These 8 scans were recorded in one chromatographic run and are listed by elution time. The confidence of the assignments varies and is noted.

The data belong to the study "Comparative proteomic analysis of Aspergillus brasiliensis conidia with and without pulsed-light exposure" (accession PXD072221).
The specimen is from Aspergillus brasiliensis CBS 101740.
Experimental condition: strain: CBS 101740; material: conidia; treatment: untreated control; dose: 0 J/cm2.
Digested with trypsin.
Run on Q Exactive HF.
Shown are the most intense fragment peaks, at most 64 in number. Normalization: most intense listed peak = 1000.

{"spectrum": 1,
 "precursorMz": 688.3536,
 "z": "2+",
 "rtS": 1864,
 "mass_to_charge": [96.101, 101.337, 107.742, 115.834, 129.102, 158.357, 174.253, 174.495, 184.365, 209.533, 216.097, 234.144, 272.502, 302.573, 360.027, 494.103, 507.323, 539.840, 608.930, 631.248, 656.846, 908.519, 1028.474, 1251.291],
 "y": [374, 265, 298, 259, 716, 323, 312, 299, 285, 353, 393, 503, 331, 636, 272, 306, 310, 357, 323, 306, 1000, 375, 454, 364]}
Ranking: {"SQDHYQVLGLSK selected as M+1": "70%"}
Precursor neutral mass: 1374.693 Da (M+1 peak)
Peak annotations:
- y1-H2O, 129.102
- b2, 216.097
- y2, 234.144
- b5, 631.248
- b9, 1028.474

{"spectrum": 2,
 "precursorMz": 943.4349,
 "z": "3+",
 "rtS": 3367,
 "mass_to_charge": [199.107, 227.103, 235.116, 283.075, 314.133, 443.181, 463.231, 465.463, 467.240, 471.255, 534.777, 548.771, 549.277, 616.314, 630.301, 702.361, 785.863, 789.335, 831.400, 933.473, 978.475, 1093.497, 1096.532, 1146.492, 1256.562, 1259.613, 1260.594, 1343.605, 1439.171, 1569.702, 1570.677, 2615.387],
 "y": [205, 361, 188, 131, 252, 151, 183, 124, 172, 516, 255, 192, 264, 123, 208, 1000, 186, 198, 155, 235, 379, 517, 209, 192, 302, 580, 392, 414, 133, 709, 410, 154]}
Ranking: {"IGGKDPHLN(deam)YYPESYDFEPDETIK": "85%"}
Bond coverage: 10 of 23; Precursor neutral mass: 2827.283 Da
Peak annotations:
- int. PE-CO, 199.107
- int. PE, 227.103
- int. PH, 235.116
- int. PES, 314.133
- b9++, 467.240
- b5, 471.255
- b10++, 548.771
- b11++, 630.301
- y6, 702.361
- y7, 831.400
- b9, 933.473
- y8, 978.475
- y9, 1093.497
- b10, 1096.532
- y10, 1256.562
- b11, 1259.613
- y11, 1343.605
- y13, 1569.702

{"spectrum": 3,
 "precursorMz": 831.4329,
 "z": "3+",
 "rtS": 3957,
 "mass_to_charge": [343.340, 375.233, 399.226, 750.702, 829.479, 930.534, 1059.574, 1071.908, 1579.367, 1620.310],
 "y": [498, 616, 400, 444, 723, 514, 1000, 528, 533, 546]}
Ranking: {"GKYQGDLAQIEEVETNGLAVTVR selected as M+2": "55%"}
Precursor neutral mass: 2491.277 Da (M+2 peak)
Peak annotations:
- y3, 375.233
- y8, 829.479
- y9, 930.534
- y10, 1059.574

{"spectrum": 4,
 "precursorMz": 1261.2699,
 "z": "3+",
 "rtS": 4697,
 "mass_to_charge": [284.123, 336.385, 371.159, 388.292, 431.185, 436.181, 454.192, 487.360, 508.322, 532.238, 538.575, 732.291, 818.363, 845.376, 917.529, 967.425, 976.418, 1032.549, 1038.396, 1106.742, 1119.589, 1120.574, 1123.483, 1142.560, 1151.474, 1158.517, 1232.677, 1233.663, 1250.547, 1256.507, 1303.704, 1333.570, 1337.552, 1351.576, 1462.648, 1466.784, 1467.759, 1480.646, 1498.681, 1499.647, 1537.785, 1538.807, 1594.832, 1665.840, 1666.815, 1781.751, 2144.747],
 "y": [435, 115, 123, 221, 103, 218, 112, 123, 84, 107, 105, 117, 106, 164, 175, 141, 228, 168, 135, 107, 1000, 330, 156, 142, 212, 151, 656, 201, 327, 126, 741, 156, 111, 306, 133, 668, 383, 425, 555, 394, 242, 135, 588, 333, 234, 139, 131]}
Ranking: {"EIDSPD(me)DDHIVTFPADSTFAGAYAISDDSEVVLKK": "20%", "EIDSPDD(me)DHIVTFPADSTFAGAYAISDDSEVVLKK": "20%", "EIDSPDDD(me)HIVTFPADSTFAGAYAISDDSEVVLKK": "20%", "EID(me)SPDDDHIVTFPADSTFAGAYAISDDSEVVLKK": "20%"}
The doubt is over which residue is modified.
Precursor neutral mass: 3780.788 Da
Peak annotations, taking the likeliest candidate:
- int. PAD, 284.123
- y3, 388.292
- y4, 487.360
- y8, 917.529
- b18-H2O++, 976.418
- y9, 1032.549
- b9, 1038.396
- y10, 1119.589
- a10, 1123.483
- y22++, 1142.560
- b10, 1151.474
- b22++, 1158.517
- y11, 1232.677
- b11, 1250.547
- y12, 1303.704
- b12-H2O, 1333.570
- b12, 1351.576
- y13, 1466.784
- b13-H2O, 1480.646
- b13, 1498.681
- y14, 1537.785
- y15, 1594.832
- y16, 1665.840
- b16, 1781.751

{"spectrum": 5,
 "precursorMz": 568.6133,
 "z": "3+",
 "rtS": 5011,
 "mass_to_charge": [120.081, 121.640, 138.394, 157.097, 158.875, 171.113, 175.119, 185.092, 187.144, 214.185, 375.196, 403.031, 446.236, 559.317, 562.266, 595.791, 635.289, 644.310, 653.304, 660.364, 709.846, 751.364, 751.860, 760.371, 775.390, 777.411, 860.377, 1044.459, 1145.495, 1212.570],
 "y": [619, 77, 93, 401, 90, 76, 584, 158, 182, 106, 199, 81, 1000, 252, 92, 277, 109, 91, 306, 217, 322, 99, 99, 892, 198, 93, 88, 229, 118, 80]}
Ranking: {"SPTLDVFFDTIAAER with a sodium ion in place of a proton (+21.982 Da) (unlocalised)": "90%"}
Precursor neutral mass: 1702.818 Da
Peak annotations:
- imm. F, 120.081
- a2, 157.097
- y1, 175.119
- b2, 185.092
- y3, 375.196
- y4, 446.236
- y5, 559.317
- y11++, 653.304
- y6, 660.364
- y12++, 709.846
- y13-H2O++, 751.364
- y13-NH3++, 751.860
- y13++, 760.371
- y7, 775.390
- b9, 1044.459

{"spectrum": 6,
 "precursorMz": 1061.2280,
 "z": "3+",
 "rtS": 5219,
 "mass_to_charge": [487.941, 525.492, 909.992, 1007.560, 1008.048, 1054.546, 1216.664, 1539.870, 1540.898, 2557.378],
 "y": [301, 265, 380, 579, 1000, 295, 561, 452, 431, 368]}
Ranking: {"IVDSAFTVAFDPVYDPLLAAVKDATNTGIR selected as M+2": "60%"}
Precursor neutral mass: 3180.662 Da (M+2 peak)
Peak annotations:
- y19++, 1007.560
- prec-H2O+++, 1054.546
- y12, 1216.664
- y15, 1539.870

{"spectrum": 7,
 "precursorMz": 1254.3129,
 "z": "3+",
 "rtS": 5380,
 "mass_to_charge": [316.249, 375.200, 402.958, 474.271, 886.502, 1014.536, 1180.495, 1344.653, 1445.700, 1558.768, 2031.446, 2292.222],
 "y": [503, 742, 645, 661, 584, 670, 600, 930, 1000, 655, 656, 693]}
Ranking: {"VGFLASVQTPTSITAAQDLATELTDDEVDVVVVAER selected as M+1": "60%"}
Precursor neutral mass: 3759.917 Da (M+1 peak)
Peak annotations:
- y3, 375.200
- y4, 474.271
- y8, 886.502
- y12, 1344.653
- y13, 1445.700
- y14, 1558.768

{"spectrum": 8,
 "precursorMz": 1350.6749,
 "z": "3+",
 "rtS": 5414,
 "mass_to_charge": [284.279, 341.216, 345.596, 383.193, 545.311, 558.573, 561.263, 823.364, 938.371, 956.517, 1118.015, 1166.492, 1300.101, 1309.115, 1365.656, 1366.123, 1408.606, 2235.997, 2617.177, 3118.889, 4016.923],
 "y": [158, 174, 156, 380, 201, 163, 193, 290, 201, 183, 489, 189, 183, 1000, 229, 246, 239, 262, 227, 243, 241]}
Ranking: {"LNLAFVANLFNTIPGLDPITEEEKLEVEDFDAEGER selected as M+2": "70%", "LNLAFVAN(deam)LFNTIPGLDPITEEEKLEVEDFDAEGER selected as M+1": "10%", "LNLAFVANLFN(deam)TIPGLDPITEEEKLEVEDFDAEGER selected as M+1": "10%"}
The extra dalton could be deamidation or an isotope peak.
Precursor neutral mass: 4049.003 Da (M+2 peak)
Peak annotations, taking the likeliest candidate:
- b3, 341.216
- int. PGLD, 383.193
- y5, 561.263
- y7, 823.364
- y8, 938.371
- y19++, 1118.015
- y10, 1166.492
- y23-H2O++, 1300.101
- y23++, 1309.115
- y24++, 1365.656
- y12, 1408.606
- y23, 2617.177